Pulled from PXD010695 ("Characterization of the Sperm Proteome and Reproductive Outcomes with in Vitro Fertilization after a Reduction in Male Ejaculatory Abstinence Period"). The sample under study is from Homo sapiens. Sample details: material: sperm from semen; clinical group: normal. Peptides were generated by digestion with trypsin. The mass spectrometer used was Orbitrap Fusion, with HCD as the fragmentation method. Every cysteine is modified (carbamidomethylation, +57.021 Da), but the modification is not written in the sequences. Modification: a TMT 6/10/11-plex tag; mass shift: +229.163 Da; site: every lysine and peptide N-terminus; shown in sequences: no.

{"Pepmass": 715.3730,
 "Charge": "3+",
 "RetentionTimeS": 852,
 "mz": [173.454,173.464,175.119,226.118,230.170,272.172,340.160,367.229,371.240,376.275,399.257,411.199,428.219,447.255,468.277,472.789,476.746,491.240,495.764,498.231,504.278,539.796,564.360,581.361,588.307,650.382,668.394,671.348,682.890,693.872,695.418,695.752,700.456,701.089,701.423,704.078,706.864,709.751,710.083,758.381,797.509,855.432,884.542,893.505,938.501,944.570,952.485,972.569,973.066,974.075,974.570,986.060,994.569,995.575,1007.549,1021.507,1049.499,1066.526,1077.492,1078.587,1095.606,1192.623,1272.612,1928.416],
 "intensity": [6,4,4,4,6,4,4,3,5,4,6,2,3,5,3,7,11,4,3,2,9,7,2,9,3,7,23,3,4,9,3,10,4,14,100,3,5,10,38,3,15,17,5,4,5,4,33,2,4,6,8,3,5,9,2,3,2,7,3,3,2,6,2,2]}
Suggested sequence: HTLSPQNANPPSGQDVPR
Confidence: firm, 99%
From protein: Isoform 3 of Calcium-binding tyrosine phosphorylation-regulated protein (CABYR, O75952-3); Position in protein: 308-325; Organism: Homo sapiens; Observed mass: 2143.097 Da; Stretches of unproven order: P5-Q6, G13-D15
Ion assignments: y1+ (175.119); y2+ (272.172); y3+ (371.240); y6+ (671.348); y7+ (758.381); y8+ (855.432); y8++ (428.219); y9+ (952.485); y9++ (476.746); y10+ (1066.526); b1+ (367.229); b2+ (468.277); b3+ (581.361); b4+ (668.394); b6+ (893.505); b6++ (447.255); b7+ (1007.549); b7++ (504.278); b8+ (1078.587); b8++ (539.796); b9+ (1192.623); b11++ (693.872); y10-NH3+ (1049.499); b4-H2O+ (650.382); b7-NH3++ (495.764); b9-NH3++ (588.307); internal PQN (340.160); internal PQNA (411.199); intact tag (230.170)